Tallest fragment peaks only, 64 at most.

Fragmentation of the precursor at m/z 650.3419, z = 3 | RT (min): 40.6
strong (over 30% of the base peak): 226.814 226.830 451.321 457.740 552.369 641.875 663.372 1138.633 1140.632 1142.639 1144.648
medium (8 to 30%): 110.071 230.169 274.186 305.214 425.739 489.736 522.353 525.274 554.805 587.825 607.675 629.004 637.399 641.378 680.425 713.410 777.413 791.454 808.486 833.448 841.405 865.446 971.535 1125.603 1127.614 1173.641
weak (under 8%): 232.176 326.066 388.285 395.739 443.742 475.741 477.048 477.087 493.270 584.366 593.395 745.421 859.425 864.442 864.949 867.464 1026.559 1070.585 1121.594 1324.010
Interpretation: (+304.21)-M(+15.99)M(+15.99)LEHYQQTK(+304.21)
Probability: 99%
Competing matches: none
PTMs: a TMTpro tag on the N-terminus, oxidation on M1, oxidation on M2 and a TMTpro tag on K10
Calculated mass: 1948.0044 Da
Matched intensity: 27%
Backbone bonds with an ion: 6 of 9
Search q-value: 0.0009
Observed mass: 1948.004 Da
Residues the ladder does not order: M1-E4
Interpreted peaks: 110.071 -> immonium H, 305.214 -> cleaved tag, 395.739 -> y4-H2O 2+, 451.321 -> y1, 489.736 -> b5 2+, 552.369 -> y2, 554.805 -> y6 2+, 629.004 -> prec-CH4SO 3+, 680.425 -> y3, 777.413 -> b4-CH4SO, 791.454 -> y4-NH3, 808.486 -> y4, 841.405 -> b4, 971.535 -> y5

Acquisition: Digestion: trypsin. The data come from Orbitrap Fusion Lumos.